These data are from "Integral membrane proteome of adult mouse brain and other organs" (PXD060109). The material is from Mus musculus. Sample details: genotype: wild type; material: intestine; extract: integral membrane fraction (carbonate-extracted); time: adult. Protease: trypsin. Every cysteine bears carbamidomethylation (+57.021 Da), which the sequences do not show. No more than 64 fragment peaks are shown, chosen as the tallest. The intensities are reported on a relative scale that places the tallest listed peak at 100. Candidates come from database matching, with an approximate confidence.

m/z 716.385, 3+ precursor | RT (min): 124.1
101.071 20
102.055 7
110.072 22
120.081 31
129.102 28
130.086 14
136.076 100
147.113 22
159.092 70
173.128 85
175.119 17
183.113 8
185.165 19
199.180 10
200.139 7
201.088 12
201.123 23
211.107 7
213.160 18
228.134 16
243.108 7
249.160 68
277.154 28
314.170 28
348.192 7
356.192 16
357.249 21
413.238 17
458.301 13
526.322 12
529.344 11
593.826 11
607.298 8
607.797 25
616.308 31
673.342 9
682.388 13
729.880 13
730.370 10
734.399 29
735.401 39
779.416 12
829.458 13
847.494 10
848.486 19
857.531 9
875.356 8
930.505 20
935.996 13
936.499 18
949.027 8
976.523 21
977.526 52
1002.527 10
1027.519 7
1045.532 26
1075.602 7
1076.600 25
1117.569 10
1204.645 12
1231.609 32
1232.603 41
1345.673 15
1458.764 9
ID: YLAEIVLIDDFSNKEHLK (99%)
Monoisotopic mass: 2146.1310 Da; Intensity explained: 40%; Source protein: N-acetylgalactosaminyltransferase 7 (Galnt7, Q80VA0); Residues: 238-255; Order not fixed by the main ion series: Y1-L2, E4-I5, F11-L17
Fragment annotation:
* 102.055 = imm(E)
* 110.072 = imm(H)
* 120.081 = imm(F)
* 129.102 = y1-18
* 130.086 = y1-17
* 136.076 = imm(Y)
* 147.113 = y1
* 249.160 = a2
* 277.154 = b2
* 314.170 = internal-LAE
* 348.192 = b3
* 413.238 = internal-AEIV
* 607.797 = y10-18^2
* 673.342 = y11^2
* 729.880 = y12^2
* 779.416 = y13^2
* 935.996 = y16^2
* 936.499 = y16^2 13C
* 1002.527 = y8
* 1117.569 = y9
* 1232.603 = y10
* 1345.673 = y11
* 1458.764 = y12